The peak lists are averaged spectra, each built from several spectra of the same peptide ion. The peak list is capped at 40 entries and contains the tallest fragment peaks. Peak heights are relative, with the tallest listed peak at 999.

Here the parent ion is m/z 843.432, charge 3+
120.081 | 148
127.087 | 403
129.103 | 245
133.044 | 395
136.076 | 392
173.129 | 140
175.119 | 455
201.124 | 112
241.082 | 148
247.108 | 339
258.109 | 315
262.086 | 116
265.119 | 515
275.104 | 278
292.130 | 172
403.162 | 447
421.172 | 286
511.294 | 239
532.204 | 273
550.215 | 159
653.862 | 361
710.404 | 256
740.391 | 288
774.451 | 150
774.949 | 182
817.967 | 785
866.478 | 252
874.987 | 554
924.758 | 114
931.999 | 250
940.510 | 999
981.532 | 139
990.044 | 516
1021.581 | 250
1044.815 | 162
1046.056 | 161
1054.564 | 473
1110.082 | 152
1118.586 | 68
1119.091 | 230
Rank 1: EYQEVMNSKLGLDIEIATYRR (prob. 99%)
Elemental formula: C110H178N30O36S | Intensity explained: 74% | Backbone bonds with an ion: 11 of 20 | Residues whose order the peaks leave open: E1-Y2, G11-D13, I14-R20
Peaks accounted for:
y(16)++: 940.510
y(14)++: 817.967
y(15)++: 874.987
y(17)++: 990.044
a(2): 265.119
y(18)++: 1054.564
y(1): 175.119
b(3)-H2O: 403.162
imm. Y: 136.076
y(11)++: 653.862
internal QE: 258.109
b(3): 421.172
b(2)-H2O: 275.104
b(4)-H2O: 532.204
y(12)++: 710.404
y(15)-NH3++: 866.478
y(8): 1021.581
y(8)++: 511.294
y(13)++ isotope: 774.949
internal YQ: 292.130
y(18)-NH3++: 1046.056
b(4): 550.215
y(19)-NH3++: 1110.082
y(13)++: 774.451
y(17)-NH3++: 981.532
y(19)++: 1118.586

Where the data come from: Sample source (organism): Homo sapiens. Fragmented by HCD.